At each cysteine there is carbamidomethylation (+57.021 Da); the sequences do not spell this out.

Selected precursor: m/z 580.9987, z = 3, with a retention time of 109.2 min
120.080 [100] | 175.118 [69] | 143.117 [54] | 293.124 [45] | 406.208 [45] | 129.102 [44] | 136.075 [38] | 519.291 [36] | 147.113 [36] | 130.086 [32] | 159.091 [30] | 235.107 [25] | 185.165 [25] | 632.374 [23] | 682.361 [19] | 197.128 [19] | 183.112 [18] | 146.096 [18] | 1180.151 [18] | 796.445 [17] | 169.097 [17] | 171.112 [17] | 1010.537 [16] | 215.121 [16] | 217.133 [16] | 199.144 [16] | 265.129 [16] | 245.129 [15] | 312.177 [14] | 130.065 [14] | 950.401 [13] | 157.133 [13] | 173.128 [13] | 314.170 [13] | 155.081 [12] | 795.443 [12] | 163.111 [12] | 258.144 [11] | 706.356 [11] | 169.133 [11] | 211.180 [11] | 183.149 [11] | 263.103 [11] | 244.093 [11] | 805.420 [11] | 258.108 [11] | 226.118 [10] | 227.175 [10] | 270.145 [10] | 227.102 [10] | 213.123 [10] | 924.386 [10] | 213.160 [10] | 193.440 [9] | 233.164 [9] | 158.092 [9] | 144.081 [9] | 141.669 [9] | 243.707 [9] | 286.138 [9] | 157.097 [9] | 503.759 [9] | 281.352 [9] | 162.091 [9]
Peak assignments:
mz,ion
158.092,y1-17
175.118,y1
265.129,a2
293.124,b2
312.177,y2
406.208,b3
519.291,b4
632.374,b5
682.361,y5
795.443,y6
1010.537,y8
Best hit: (+26)-EHLILVSQLEQLHR, probability 90%
Modifications: an acetaldehyde adduct on the N-terminus
Precursor error: +3.5 ppm
Intensity explained: 25%
Protein's organism: Homo sapiens
Measured neutral mass: 1739.974 Da

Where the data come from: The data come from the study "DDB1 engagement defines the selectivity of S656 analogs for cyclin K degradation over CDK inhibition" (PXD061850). The sample was sourced from Homo sapiens. Experimental condition: strain: OCI-AML5; material: cells. The protease here was trypsin. Spectra were acquired by HCD fragmentation; the instrument was Q Exactive HF.